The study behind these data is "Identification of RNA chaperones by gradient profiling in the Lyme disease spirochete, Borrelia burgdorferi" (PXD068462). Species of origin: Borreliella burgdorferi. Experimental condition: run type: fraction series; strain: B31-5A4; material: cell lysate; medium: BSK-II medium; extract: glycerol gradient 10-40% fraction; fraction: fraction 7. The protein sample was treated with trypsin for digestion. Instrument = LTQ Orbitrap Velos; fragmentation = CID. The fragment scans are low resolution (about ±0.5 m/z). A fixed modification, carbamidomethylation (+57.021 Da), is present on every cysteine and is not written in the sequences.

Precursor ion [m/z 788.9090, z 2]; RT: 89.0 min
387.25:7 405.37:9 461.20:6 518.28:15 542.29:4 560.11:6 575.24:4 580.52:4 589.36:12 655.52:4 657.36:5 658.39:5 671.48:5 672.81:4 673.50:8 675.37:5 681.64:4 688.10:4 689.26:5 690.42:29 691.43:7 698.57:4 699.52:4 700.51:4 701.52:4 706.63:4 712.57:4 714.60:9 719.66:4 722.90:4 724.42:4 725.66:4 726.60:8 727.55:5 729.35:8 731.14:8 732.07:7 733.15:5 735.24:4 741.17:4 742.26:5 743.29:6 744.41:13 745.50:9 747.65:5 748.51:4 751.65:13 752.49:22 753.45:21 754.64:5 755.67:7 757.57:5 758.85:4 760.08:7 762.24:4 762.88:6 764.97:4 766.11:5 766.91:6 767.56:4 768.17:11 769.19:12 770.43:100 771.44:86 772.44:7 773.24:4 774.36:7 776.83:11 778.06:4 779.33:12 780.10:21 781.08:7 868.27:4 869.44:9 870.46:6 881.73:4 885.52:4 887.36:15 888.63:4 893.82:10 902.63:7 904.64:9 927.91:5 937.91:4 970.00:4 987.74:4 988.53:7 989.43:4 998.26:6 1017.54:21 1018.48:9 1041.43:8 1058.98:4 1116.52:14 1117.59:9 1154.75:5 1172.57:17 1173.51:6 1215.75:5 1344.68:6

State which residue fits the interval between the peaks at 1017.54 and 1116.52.
Peak-to-peak difference 98.98; matches valine (V), residue mass 99.07.

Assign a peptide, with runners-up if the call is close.
TMEVVDLVTAIEEK
ID confidence: near certain

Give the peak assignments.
{"y3": 405.37, "b4": 461.20, "y4": 518.28, "b5-H2O": 542.29, "y5": 589.36, "b6-H2O": 657.36, "b6": 675.37, "y6": 690.42, "y6 M+1": 691.43, "b7-H2O": 770.43, "prec-H2O++": 780.10, "b8-H2O": 869.44, "b8-H2O M+1": 870.46, "y8-NH3": 885.52, "b8": 887.36, "y8": 902.63, "b9": 988.53, "b9 M+1": 989.43, "y9": 1017.54, "y9 M+1": 1018.48, "b10-H2O": 1041.43, "y10": 1116.52, "y10 M+1": 1117.59, "b11": 1172.57, "b11 M+1": 1173.51, "y11": 1215.75, "y12": 1344.68}

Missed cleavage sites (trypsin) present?
Zero missed sites.